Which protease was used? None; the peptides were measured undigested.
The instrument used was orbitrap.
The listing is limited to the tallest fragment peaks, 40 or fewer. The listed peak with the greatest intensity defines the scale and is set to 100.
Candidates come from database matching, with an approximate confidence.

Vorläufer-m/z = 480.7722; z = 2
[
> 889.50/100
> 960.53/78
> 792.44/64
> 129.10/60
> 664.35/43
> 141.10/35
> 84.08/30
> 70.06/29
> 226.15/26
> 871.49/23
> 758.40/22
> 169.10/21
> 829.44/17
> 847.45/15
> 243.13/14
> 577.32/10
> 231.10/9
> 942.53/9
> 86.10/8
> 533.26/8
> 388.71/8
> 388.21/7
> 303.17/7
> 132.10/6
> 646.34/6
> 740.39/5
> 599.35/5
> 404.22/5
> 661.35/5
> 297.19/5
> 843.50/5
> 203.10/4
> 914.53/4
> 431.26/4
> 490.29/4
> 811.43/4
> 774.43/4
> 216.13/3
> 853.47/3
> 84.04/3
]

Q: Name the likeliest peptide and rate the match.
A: APKSSKTEL
Estimated confidence: 99%

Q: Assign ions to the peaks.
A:
| m/z | ion |
|---|---|
| 84.04 | Imm-E-H2O |
| 84.08 | Imm-K-NH3 |
| 86.10 | Imm-L/I |
| 132.10 | y(1) |
| 141.10 | a(2) |
| 169.10 | b(2) |
| 203.10 | internal TE-CO |
| 216.13 | internal KS |
| 226.15 | internal PK |
| 231.10 | internal TE |
| 243.13 | y(2)-H2O |
| 297.19 | b(3) |
| 303.17 | internal KSS |
| 388.21 | y(7)-NH3^2 |
| 404.22 | internal SSKT |
| 431.26 | internal KSSK |
| 490.29 | y(4) |
| 577.32 | y(5) |
| 599.35 | b(6) |
| 646.34 | y(6)-H2O |
| 664.35 | y(6) |
| 774.43 | y(7)-H2O |
| 792.44 | y(7) |
| 811.43 | b(8)-H2O |
| 829.44 | b(8) |
| 871.49 | y(8)-H2O |
| 889.50 | y(8) |
| 960.53 | p |

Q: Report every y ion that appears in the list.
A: y1, y4, y5, y6, y7 and y8.

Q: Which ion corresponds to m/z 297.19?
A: The peak at m/z 297.19 belongs to b(3), i.e. the first 3 residues (APK), charge 1+.

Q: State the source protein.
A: Protein mono-ADP-ribosyltransferase PARP8 (PARP8, Q8N3A8), residues 436 to 444.